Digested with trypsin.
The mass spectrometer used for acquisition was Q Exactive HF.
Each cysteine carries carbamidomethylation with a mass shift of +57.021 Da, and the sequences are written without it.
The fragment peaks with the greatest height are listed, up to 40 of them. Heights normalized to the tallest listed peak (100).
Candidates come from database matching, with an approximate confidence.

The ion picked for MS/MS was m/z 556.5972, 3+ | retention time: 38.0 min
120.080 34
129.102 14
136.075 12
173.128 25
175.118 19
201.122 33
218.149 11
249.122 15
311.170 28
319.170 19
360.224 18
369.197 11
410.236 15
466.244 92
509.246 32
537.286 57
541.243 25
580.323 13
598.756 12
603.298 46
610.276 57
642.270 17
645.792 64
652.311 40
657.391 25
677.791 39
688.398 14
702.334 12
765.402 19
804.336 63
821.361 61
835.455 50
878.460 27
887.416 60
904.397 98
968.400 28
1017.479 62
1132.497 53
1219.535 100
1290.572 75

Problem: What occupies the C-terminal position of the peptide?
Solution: R, that is, arginine.

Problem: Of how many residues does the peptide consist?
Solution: The peptide has 14 residues.

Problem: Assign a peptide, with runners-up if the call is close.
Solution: ISLASDLM(ox)W(diox)HFGSR - 0.90

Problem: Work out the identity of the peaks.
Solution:
ion	m/z
y1	175.118
y3	319.170
y4	466.244
y5	603.298
y6	821.361
y7	968.400
y8++	541.243
y9++	598.756
y10++	642.270
y11++	677.791
b2	201.122
y6-NH3	804.336
y7-CH4SO	904.397
y8-CH4SO	1017.479
y8-CH4SO++	509.246
y10-CH4SO	1219.535
y10-CH4SO++	610.276
y11-CH4SO	1290.572
y11-CH4SO++	645.792
a2	173.128
imm F	120.080

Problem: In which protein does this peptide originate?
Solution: Mitochondrial import receptor subunit TOM40 (PPAR00522_LOCUS12529, A0A7S0V429, Polytomella parva), residues 242 to 255.

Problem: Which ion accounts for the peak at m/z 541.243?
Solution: m/z 541.243 represents y8++, namely the last 8 residues (LMWHFGSR), charge 2+.

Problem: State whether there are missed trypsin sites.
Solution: None were missed.

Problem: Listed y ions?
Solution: y1, y3, y4, y5, y6, y7, y8, y9, y10 and y11.